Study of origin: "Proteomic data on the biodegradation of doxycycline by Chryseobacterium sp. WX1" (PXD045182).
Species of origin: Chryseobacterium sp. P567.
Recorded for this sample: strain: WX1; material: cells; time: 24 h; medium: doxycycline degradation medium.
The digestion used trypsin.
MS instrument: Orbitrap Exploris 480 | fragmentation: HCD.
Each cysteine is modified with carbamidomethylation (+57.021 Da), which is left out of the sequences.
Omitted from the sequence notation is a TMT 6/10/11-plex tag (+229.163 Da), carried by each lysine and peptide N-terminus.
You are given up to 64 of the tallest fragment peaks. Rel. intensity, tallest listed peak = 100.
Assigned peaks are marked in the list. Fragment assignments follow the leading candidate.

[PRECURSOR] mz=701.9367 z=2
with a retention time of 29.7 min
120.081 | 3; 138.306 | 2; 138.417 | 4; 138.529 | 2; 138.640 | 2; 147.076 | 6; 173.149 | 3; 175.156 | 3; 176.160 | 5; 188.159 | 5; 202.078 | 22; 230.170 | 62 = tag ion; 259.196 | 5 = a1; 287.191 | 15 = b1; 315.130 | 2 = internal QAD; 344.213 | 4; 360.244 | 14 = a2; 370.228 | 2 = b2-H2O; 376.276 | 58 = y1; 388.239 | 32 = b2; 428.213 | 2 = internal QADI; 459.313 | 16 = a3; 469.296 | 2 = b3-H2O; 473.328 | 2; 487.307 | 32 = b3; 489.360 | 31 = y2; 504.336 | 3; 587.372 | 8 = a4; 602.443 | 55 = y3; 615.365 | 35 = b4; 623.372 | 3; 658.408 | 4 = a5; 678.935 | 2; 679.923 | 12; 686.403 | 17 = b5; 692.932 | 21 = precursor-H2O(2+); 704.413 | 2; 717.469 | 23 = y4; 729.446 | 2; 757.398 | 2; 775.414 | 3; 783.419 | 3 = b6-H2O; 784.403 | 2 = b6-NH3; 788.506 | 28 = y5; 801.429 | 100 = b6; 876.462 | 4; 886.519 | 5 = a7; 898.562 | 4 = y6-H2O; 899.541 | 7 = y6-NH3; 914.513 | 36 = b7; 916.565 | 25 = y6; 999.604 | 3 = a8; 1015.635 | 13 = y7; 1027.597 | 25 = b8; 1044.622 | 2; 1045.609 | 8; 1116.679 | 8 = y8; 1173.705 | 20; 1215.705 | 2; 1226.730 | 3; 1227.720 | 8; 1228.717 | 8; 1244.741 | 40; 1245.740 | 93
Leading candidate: GTVQADILK
How sure: confident, 99%
PTMs: only the fixed ones
Calculated mass: 1401.8597 Da
Mass error: -0.6 ppm
Explained intensity: 71%
Backbone bonds with an ion: 8 of 8
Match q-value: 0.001
Neutral mass: 1401.859 Da
Stretches of unproven order: none